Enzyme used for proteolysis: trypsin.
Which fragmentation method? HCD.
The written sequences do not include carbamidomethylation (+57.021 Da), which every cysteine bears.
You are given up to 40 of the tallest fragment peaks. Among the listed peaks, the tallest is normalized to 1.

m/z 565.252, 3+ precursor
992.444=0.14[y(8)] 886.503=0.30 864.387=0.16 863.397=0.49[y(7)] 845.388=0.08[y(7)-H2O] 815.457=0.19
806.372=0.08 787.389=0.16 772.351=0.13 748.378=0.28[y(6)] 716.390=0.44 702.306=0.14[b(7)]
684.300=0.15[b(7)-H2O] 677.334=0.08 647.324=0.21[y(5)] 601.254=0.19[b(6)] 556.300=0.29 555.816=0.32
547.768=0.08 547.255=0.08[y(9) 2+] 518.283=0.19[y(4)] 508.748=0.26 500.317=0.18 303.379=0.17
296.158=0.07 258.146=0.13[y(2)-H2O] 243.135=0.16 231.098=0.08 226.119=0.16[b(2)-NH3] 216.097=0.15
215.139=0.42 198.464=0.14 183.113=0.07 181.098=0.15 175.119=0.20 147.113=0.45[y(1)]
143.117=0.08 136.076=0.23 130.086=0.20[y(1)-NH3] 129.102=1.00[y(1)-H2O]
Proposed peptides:
1. NKGEGDTEDTEELEK - 99%
Modifications: none; Elemental formula: C67H108N18O33; Calculated mass: 1692.7326 Da; Share of listed intensity explained: 46%; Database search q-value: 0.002